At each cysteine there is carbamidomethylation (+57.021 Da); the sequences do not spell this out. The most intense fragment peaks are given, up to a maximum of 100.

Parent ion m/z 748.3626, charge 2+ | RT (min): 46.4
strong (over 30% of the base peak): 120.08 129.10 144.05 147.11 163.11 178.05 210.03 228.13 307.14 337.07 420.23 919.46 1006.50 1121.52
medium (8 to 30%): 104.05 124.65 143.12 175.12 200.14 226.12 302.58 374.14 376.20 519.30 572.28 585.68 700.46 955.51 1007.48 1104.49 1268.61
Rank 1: GGLFDSGNQTVLCK - very strong, 99%
Mods: only the fixed ones | Formula: C63H102N18O22S | Error: -2.0 ppm | Intensity explained: 56% | Cleavages seen: 8 of 13 | Measured neutral mass: 1494.711 Da
Matched peaks: 147.11 = y1 | 307.14 = y2 | 420.23 = y3 | 519.30 = y4 | 919.46 = y8 | 1006.50 = y9 | 1121.52 = y10 | 1268.61 = y11 | 228.13 = b3 | 129.10 = y1-H2O | 1104.49 = y10-NH3 | 200.14 = a3 | 120.08 = imm(F)

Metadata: The proteins were cleaved with trypsin. Instrument and fragmentation method: Q Exactive, HCD.